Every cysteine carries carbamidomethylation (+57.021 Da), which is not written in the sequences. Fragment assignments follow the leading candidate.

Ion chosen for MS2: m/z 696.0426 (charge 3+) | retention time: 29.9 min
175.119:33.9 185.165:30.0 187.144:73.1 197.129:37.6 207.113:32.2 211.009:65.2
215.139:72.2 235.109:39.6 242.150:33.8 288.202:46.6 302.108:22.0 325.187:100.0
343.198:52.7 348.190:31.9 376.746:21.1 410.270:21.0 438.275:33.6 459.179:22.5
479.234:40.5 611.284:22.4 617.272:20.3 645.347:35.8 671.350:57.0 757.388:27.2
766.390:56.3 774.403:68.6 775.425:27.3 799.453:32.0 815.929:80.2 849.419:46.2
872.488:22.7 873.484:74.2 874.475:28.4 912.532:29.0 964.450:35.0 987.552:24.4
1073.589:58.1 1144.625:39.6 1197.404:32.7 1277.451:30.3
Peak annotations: 774.403 = y6 | 873.484 = y7 | 1073.589 = y9 | 1144.625 = y10 | 766.390 = y15++ | 815.929 = y16++ | 242.150 = b3 | 343.198 = b4 | 757.388 = y6-NH3 | 325.187 = b4-H2O | 438.275 = b5-H2O
Top candidate: GAITIVGGGDTASLVEQQNKK
Est. probability: 0.90
PTMs: none; Elemental formula: C88H152N26O32; Mass error: -0.3 ppm; Share of listed intensity explained: 38%; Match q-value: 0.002; Observed mass: 2085.106 Da

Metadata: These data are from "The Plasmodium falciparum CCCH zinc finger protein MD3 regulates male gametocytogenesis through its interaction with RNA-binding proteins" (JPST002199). The study asks how the CCCH zinc finger protein MD3 controls male gametocyte development in Plasmodium falciparum. Proximity labelling (BioID) of MD3 in gametocytes, followed by mass spectrometry of the biotinylated proteins, was used to map its interaction network. Conditions of this sample: organism: Plasmodium falciparum. The digestion used trypsin. Precursor fragmentation: HCD.